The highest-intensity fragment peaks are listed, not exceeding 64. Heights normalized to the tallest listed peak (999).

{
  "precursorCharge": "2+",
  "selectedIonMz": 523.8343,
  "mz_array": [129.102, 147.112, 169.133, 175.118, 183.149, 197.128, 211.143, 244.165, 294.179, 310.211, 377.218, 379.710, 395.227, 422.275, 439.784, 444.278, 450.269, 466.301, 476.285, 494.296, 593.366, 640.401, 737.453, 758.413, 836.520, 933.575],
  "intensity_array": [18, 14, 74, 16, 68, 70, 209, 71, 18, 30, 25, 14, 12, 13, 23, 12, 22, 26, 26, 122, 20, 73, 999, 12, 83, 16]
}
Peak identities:
y1 147.112
y2 244.165
y4 444.278
y6 640.401
y7 737.453
y8 836.520
y9 933.575
b2 211.143
b3 310.211
y1-H2O 129.102
a2 183.149
internal-PV-CO 169.133
internal-PV 197.128
internal-PVP 294.179
internal-PPVT 395.227
internal-PPVTV 494.296
Assignment: LPVPPVTVPK
Confidence in the match: firm
Mods: none
Chemical formula: C51H87N11O12
Calculated mass: 1045.6536 Da
Share of listed intensity explained: 91%
Cleavages seen: 7 of 9
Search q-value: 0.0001
Stretches of unproven order: P5-V6, T7-V8

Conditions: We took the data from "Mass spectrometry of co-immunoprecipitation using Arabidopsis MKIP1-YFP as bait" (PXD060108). The sample is from Arabidopsis thaliana. Conditions of this sample: strain: Col-0; extract: anti-YFP co-immunoprecipitate. Peptides were produced with trypsin as the protease. Mass spectrometer: Q Exactive. Processing: isotope clusters collapsed and converted to charge 1; other peaks left as measured.